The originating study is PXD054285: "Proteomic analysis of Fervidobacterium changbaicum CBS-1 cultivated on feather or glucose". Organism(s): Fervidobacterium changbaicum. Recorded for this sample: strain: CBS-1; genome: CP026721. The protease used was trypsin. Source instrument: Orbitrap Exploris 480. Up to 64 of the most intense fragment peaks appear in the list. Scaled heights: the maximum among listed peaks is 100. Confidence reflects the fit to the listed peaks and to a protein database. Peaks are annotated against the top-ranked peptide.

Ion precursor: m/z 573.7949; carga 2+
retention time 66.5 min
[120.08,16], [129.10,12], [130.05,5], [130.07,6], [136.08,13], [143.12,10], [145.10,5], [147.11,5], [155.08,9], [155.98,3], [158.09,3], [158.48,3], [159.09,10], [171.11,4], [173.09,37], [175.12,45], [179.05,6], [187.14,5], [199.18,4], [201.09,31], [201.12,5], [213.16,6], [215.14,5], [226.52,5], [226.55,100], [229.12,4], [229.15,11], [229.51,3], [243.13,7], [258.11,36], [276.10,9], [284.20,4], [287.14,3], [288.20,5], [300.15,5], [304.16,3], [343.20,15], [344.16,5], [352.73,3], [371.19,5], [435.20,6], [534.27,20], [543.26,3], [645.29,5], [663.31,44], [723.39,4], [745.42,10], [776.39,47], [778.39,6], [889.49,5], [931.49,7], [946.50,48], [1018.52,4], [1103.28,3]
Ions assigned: 143.12 int. GL-CO | 158.09 y1-NH3 | 171.11 int. GL | 173.09 a2 | 175.12 y1 | 201.09 b2 | 201.12 int. EV-CO | 215.14 int. IE-CO | 229.12 int. EV | 243.13 int. IE | 258.11 b3 | 284.20 int. GLI | 287.14 y2-NH3 | 300.15 int. EGL | 304.16 y2 | 343.20 a4 | 371.19 b4 | 435.20 y3 | 534.27 y4 | 645.29 y5-H2O | 663.31 y5 | 776.39 y6 | 889.49 y7 | 946.50 y8
Top hit: AEGLIEVMER
Probability: 99%
Other possibilities: nothing close
Elemental formula: C48H83N13O17S
Calculated mass: 1145.5751 Da
Matched intensity: 58%
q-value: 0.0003
Source protein: HD domain-containing protein (CBS1_06415, A0ABX5QST2)
Protein positions: 67-76
Species: Fervidobacterium changbaicum
Order not shown by the fragments: A1-E2